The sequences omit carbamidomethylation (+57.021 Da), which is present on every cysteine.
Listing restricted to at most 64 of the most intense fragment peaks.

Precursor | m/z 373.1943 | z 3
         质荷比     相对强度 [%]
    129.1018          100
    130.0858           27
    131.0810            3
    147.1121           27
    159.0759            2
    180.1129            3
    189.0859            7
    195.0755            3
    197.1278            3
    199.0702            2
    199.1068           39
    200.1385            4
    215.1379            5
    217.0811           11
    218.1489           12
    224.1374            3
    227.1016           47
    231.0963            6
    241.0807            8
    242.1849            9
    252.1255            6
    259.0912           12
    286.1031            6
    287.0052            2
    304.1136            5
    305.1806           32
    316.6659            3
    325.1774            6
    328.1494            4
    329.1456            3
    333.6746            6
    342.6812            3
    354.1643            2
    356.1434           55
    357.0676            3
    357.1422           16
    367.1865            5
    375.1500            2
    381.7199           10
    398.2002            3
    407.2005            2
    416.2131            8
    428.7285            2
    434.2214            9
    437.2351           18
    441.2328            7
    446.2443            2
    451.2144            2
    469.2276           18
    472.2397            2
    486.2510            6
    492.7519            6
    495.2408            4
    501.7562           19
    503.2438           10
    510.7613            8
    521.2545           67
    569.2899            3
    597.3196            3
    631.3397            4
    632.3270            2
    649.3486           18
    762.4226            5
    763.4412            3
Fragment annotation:
y1 +K 147.1121
y2 +A 218.1489
y3 +S 305.1806
y4 +E 434.2214
y5 +S 521.2545
y6 +K 649.3486
y6++ 325.1774
y7++ +L 381.7199
y8++ +E 446.2443
y9++ +E 510.7613
b2 +PE 227.1016
b3 +E 356.1434
b4 +L 469.2276
b5 +K 597.3196
b6++ +S 342.6812
b7++ +E 407.2005
y1-H2O 129.1018
y1-NH3 130.0858
y2-H2O 200.1385
y4-H2O 416.2131
y5-H2O 503.2438
y5-H2O++ 252.1255
y6-H2O 631.3397
y6-NH3 632.3270
y6-NH3++ 316.6659
y8-H2O++ 437.2351
y9-H2O++ 501.7562
b4-H2O 451.2144
b6-H2O++ 333.6746
b7-H2O++ 398.2002
a2 199.1068
a3 328.1494
a4 441.2328
precursor-H2O+++ 367.1865
SA-CO internal 131.0810
SA internal 159.0759
SE-CO internal 189.0859
SE-H2O internal 199.0702
SE internal 217.0811
EE-CO internal 231.0963
EE-H2O internal 241.0807
LK internal 242.1849
EE internal 259.0912
SES-H2O internal 286.1031
SES internal 304.1136
SESA internal 375.1500
Putative peptide: PEELKSESAK
Posterior probability: 99%
Chemical formula: C47H80N12O19
Monoisotopic mass: 1116.5663 Da
Share of listed intensity explained: 90%
Bond coverage: 9 of 9
From protein: Protein PBDC1 (PBDC1, Q9BVG4)
Residues: 89-98
Protein's organism: Homo sapiens
Neutral mass: 1116.561 Da
Order not fixed by the main ion series: none

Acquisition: The sample comes from Homo sapiens. Fragmentation was done with HCD.